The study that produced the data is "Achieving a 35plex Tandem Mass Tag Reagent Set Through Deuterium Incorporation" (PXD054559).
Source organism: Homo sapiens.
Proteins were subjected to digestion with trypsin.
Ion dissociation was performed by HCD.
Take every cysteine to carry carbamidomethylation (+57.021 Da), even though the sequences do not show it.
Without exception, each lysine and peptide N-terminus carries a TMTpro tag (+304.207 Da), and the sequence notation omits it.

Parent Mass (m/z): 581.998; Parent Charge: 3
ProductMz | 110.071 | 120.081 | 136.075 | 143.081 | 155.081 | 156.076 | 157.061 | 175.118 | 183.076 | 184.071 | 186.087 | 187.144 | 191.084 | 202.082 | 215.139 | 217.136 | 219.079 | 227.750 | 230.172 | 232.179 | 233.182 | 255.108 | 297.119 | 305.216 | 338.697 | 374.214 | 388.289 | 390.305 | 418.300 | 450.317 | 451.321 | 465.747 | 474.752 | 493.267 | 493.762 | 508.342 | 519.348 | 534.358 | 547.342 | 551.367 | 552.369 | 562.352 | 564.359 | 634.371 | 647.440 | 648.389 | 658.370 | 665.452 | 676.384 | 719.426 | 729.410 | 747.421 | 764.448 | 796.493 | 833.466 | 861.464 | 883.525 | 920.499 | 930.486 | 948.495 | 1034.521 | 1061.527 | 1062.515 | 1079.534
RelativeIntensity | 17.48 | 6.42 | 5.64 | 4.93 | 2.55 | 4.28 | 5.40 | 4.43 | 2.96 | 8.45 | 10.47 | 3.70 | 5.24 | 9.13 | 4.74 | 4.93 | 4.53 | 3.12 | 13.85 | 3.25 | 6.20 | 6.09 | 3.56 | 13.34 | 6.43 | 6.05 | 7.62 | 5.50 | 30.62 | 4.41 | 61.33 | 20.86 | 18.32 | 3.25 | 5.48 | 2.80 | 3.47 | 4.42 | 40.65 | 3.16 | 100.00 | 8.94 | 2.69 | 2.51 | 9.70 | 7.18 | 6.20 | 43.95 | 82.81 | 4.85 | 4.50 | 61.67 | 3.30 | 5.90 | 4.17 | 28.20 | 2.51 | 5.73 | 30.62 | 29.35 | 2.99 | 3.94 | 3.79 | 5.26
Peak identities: {"y1": 451.321, "y2": 552.369, "y3": 665.452, "y4": 796.493, "y5": 883.525, "b1": 418.300, "b2": 547.342, "b3": 676.384, "b4": 747.421, "b5": 861.464, "b6": 948.495, "b7": 1079.534, "y2-H2O": 534.358, "y3-H2O": 647.440, "b3-H2O": 658.370, "b4-H2O": 729.410, "b6-H2O": 930.486, "b7-H2O": 1061.527, "b7-NH3": 1062.515, "a1": 390.305, "a2": 519.348, "a3": 648.389, "a4": 719.426, "a5": 833.466, "a6": 920.499, "int(NS-H2O)": 184.071, "int(AN)": 186.087, "int(LT-CO)": 187.144, "int(SM-CO)": 191.084, "int(NS)": 202.082, "int(LT)": 215.139, "int(SM)": 219.079, "whole tag": 305.216}
Peptide: LEEANSMLTK
Probability: 99%
Formula: C63[13C]14H132N14[15N]4O24S
Backbone bonds with an ion: 9 of 9
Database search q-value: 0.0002
From protein: Rho-associated protein kinase 1 (ROCK1, Q13464)
Location: 941-950
Species: Homo sapiens